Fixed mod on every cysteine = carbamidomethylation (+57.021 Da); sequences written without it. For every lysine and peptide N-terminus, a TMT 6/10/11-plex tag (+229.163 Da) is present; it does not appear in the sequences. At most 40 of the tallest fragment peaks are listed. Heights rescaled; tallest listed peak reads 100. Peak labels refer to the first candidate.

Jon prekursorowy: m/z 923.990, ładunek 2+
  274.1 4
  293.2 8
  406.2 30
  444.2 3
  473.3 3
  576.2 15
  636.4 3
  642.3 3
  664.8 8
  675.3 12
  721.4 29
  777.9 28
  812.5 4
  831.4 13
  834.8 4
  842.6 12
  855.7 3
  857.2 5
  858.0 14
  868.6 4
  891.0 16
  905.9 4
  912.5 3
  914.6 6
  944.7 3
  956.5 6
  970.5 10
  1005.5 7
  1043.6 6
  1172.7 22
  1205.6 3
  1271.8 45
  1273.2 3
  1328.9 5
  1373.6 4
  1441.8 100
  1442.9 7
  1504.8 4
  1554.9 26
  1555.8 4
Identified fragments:
- 293.2: y2 +CN
- 406.2: y3 +L
- 576.2: y5 +GI
- 675.3: y6 +V
- 1005.5: y9 +NSE
- 1205.6: y11 +SI
- 1504.8: y14 +LAD
- 642.3: b4
- 842.6: b6 +SI
- 956.5: b7 +N
- 1043.6: b8 +S
- 1172.7: b9 +E
- 1271.8: b10 +V
- 1328.9: b11 +G
- 1441.8: b12 +I
- 1554.9: b13 +L
- 1373.6: y13-H2O
- 1442.9: b12+i
- 1555.8: b13+i
Best match: ILADSINSEVGILCN [0.99]
Mods: only the fixed ones
Explained intensity: 66%
Observed mass: 1845.965 Da
Specificity: one end was not made by the enzyme
Order not shown by the fragments: L2-D4, S5-I6, C14-N15

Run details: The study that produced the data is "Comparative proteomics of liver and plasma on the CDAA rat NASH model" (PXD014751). The sample was sourced from Rattus norvegicus. Sample details: strain: Han Wistar (RjHan:WI); time: 12 weeks on diet; diet: CDAA and CSAA animals mixed in one TMT plex. Proteins were subjected to digestion with trypsin. Instrument: Orbitrap Fusion Lumos, CID. Fragment masses are of low resolution, good to about 0.5 m/z.